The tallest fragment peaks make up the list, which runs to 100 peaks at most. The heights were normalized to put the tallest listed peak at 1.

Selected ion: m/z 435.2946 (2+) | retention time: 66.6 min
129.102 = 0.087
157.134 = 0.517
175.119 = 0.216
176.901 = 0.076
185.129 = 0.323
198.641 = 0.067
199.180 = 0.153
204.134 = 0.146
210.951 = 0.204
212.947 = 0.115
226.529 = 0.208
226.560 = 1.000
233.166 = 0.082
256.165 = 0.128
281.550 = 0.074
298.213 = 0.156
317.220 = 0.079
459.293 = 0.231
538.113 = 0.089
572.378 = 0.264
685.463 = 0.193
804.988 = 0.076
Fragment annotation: 129.10: y1-H2O | 157.13: a2 | 185.13: b2 | 204.13: y2 | 256.17: int. LAA | 298.21: b3 | 317.22: y3 | 459.29: y5 | 572.38: y6 | 685.46: y7
Putative peptide: ALLLAALGK
ID confidence: confident, 99%
Mods: none | Elemental formula: C41H76N10O10 | Precursor error: +0.1 ppm | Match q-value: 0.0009

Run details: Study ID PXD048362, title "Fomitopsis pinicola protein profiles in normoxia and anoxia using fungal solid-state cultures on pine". Sample from Fomitopsis pinicola. Enzyme used for proteolysis: trypsin. The spectra were recorded on Orbitrap Exploris 480.